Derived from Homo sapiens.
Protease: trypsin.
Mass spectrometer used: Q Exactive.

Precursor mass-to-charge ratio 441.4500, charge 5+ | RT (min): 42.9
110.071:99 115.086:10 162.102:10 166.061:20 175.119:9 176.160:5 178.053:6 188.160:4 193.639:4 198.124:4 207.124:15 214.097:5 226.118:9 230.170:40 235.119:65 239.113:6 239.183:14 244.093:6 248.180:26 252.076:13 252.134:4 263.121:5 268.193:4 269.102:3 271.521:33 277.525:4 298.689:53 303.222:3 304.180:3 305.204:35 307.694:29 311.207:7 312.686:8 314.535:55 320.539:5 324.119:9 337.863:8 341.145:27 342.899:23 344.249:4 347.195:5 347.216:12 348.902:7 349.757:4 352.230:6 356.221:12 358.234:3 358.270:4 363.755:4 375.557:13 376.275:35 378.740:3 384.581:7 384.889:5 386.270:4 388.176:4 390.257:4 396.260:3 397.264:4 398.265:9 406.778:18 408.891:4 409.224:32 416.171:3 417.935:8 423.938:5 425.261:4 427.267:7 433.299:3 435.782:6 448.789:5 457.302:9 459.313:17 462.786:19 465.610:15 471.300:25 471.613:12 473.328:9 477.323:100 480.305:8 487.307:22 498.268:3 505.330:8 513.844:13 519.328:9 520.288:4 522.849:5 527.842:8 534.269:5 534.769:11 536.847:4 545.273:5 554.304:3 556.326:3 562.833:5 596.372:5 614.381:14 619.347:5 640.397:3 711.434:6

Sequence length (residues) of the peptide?
12 amino acid residues.

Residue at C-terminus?
K, that is, lysine.

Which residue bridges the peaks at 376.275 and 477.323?
Here the gap is 101.048, a match for threonine (T) with its residue mass of 101.048.

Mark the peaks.
477.323 y(2) | 110.071 H immonium | 298.689 y(3)-H2O++ | 230.170 whole tag | 376.275 y(1) | 307.694 y(3)++ | 341.145 internal PQD | 471.300 b(4)-H3PO4++ | 406.778 b(3)-H3PO4++ | 459.313 y(2)-H2O | 614.381 y(3) | 347.216 y(4)-H2O++ | 356.221 y(4)++ | 527.842 b(5)-H3PO4++ | 711.434 y(4) | 596.372 y(3)-H2O | 347.195 b(4)+++ | 384.889 b(5)+++ | 193.639 b(1)++ | 386.270 b(1) | 363.755 b(2)-NH3++ | 520.288 b(4)++ | 640.397 b(7)-H3PO4++ | 498.268 b(8)+++ | 304.180 b(3)+++

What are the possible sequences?
(tmt)-RK(tmt)S(ph)ELPQDPHTK(tmt) (prob. 0.99)